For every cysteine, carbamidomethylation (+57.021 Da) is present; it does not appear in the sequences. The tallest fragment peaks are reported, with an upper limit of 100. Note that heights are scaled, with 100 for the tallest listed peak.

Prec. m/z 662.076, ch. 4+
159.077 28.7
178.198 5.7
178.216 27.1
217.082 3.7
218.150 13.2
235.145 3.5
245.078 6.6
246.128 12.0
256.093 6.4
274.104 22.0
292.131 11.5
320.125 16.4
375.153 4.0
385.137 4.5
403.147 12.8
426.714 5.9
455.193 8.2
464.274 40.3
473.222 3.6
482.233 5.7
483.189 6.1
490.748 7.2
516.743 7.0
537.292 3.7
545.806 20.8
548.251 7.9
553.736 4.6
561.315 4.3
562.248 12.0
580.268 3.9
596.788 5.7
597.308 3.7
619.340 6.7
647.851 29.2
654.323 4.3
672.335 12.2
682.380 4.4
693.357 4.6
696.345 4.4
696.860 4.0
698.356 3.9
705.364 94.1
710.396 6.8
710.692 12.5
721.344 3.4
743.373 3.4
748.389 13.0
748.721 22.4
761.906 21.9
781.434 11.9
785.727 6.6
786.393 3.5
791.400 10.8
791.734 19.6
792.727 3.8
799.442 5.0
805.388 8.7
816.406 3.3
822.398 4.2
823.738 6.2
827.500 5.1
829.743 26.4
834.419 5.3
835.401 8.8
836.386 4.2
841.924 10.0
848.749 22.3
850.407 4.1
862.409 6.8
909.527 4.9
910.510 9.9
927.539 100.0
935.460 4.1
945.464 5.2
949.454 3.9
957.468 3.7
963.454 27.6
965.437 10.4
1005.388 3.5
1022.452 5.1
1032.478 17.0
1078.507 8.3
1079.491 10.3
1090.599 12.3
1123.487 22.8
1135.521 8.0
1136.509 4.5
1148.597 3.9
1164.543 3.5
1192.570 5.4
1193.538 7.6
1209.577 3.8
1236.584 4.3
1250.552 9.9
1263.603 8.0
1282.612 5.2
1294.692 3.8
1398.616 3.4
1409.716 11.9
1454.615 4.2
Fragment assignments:
218.15	y2 +AK
927.54	y9
464.27	y9(2+)
1090.60	y10 +Y
545.81	y10(2+)
619.34	y11(2+) +F
1294.69	y12 +G
647.85	y12(2+)
1409.72	y13 +N(+0.98)
705.36	y13(2+)
761.91	y14(2+) +I
841.92	y15(2+) +C
710.69	y18(3+) +RYQ
748.39	y19(3+) +I
791.40	y20(3+) +E
829.74	y21(3+) +D
848.75	y22(3+) +G
159.08	b2 +TG
274.10	b3 +D
403.15	b4 +E
672.34	b6 +IR
835.40	b7 +Y
963.45	b8 +Q
482.23	b8(2+)
1123.49	b9 +C
562.25	b9(2+)
909.53	y9-H2O
910.51	y9-NH3
537.29	y10-NH3(2+)
256.09	b3-H2O
385.14	b4-H2O
654.32	b6-H2O
473.22	b8-H2O(2+)
553.74	b9-NH3(2+)
375.15	a4
935.46	a8
217.08	int. DE-CO
245.08	int. DE
292.13	int. YQ
320.13	int. N(+0.98)GF
483.19	int. N(+0.98)GFY
561.32	int. IRYQ
597.31	int. PATRGN
748.72	y19(3+) isotope
791.73	y20(3+) isotope
First choice: TGDEIRYQCIN(+0.98)GFYPATRGNIAK, firm, 99%
Formula: C115H177N33O37S | Calculated mass: 2644.2704 Da | Bond coverage: 15 of 22 | Residues the ladder does not order: P15-I21, A22-K23

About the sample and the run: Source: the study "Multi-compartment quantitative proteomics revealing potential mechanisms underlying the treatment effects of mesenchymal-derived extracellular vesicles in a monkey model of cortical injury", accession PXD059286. This one is from Macaca mulatta. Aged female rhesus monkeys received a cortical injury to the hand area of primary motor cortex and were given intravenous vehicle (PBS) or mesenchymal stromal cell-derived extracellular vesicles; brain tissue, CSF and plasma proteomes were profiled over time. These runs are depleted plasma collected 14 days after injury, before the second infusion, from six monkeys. Sample conditions: material: depleted plasma; health: cortical injury of primary motor cortex; time: 14 days after injury (before second infusion). Peptides were generated by digestion with trypsin. Acquisition: HCD on Orbitrap Fusion Lumos.